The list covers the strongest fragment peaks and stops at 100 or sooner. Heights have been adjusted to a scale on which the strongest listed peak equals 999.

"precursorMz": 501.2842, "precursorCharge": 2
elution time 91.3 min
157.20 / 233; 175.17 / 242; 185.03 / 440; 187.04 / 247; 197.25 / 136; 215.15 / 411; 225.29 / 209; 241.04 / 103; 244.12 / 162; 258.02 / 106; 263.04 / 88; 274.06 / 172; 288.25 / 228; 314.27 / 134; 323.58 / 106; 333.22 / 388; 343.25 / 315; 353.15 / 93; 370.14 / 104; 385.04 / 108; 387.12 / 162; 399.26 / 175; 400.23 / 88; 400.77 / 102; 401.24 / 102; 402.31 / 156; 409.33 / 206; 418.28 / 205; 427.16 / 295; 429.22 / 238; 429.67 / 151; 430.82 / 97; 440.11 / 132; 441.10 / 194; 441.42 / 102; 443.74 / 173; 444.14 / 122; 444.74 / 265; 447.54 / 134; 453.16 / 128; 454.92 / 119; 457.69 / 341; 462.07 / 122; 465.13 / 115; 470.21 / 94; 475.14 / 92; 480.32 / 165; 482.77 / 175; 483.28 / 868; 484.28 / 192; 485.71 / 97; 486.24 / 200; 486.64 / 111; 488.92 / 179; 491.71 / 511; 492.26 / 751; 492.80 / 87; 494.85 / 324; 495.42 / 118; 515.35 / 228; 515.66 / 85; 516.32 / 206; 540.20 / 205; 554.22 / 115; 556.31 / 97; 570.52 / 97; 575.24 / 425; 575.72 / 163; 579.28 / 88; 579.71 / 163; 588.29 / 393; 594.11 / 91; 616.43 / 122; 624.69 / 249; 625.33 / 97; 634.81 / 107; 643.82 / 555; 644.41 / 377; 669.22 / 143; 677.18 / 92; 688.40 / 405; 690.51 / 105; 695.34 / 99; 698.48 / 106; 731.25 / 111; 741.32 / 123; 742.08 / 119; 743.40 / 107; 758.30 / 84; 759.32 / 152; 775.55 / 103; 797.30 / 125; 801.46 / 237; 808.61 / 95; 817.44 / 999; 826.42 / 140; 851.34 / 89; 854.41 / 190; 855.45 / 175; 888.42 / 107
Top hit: LAELLEWK
Confidence in the match: very high, 99%
Next best: -
PTMs: none | Formula: C48H76N10O13 | Theoretical neutral mass: 1000.5593 Da | Error: -5.5 ppm | Measured neutral mass: 1000.554 Da | Order taken from the database: L5-E6, W7-K8
Peaks accounted for:
y2	333.22
y4	575.24
y5	688.40
y6	817.44
y7	888.42
b2	185.03
b4	427.16
a2	157.20
precursor-H2O 2+	492.26

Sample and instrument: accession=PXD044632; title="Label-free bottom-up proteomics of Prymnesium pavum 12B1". This one is from Prymnesium parvum. Recorded for this sample: strain: 12B1; material: lyophilized cell pellet; extract: tryptic peptides (urea/SDS lysate). enzyme=trypsin. Mass spectrometer Orbitrap Fusion, fragmentation CID. Low-resolution MS/MS; allow 0.5 m/z on fragment masses.